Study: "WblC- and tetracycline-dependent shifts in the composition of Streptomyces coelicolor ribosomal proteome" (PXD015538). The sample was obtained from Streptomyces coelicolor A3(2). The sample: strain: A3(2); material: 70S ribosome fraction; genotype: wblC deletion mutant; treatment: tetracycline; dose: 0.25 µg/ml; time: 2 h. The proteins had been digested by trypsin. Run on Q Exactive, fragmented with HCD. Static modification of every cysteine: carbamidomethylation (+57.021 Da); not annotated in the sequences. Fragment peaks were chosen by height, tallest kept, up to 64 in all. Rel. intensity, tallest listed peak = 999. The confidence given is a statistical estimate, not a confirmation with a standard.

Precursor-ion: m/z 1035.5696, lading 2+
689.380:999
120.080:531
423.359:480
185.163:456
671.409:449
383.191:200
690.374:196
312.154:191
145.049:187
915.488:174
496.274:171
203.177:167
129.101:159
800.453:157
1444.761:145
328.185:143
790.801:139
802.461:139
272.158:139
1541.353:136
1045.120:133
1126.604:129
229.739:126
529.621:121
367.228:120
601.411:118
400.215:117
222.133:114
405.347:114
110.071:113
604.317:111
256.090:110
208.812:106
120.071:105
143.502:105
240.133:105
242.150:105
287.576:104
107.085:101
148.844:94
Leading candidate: QSLALLAQDTAGVIPSSTAVK, 0.60; else something else, 0.40
Measured neutral mass: 2069.125 Da
Peak annotations: y7 689.380, y8 802.461, y15 1444.761, b4 400.215, y1-H2O 129.101, b3-NH3 312.154, b4-NH3 383.191, b5-NH3 496.274, int(SLA) 272.158